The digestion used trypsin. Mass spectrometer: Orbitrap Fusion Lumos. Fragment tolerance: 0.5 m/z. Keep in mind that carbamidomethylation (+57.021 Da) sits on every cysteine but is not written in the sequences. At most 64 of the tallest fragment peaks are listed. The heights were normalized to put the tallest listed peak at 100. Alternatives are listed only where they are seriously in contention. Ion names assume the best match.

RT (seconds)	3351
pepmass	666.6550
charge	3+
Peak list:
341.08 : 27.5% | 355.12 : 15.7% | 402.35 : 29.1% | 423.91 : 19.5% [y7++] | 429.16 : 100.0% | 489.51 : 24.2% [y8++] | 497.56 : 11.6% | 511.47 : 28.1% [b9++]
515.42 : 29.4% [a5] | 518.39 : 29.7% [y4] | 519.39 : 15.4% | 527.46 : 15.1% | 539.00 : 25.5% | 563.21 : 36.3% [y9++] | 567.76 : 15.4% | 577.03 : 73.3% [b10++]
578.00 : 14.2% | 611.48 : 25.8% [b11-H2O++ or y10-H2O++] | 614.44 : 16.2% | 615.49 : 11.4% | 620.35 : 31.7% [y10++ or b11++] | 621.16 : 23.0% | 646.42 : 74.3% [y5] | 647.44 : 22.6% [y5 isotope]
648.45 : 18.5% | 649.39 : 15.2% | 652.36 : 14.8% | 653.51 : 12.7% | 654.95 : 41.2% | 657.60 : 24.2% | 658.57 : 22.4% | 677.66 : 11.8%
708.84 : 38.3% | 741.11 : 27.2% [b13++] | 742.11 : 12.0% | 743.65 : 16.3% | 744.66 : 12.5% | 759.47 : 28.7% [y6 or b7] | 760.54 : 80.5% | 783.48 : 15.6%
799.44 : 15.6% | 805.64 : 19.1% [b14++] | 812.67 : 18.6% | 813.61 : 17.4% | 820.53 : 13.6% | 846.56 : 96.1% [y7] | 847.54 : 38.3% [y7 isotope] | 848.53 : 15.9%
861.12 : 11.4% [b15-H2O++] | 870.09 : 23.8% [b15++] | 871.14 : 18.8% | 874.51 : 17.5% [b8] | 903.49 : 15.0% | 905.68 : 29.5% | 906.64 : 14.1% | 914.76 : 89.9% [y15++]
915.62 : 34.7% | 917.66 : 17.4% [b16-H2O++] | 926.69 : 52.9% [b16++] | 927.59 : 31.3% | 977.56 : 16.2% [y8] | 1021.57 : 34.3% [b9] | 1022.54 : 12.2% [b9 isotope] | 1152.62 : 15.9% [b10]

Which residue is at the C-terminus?
Lysine, K.

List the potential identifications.
#1 AVSERDTDFMSLQEELK | 0.99

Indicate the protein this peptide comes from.
Sarcolemmal membrane-associated protein (Slmap, P0C219), residues 622 to 638.

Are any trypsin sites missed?
Number missed: 1, directly after R5.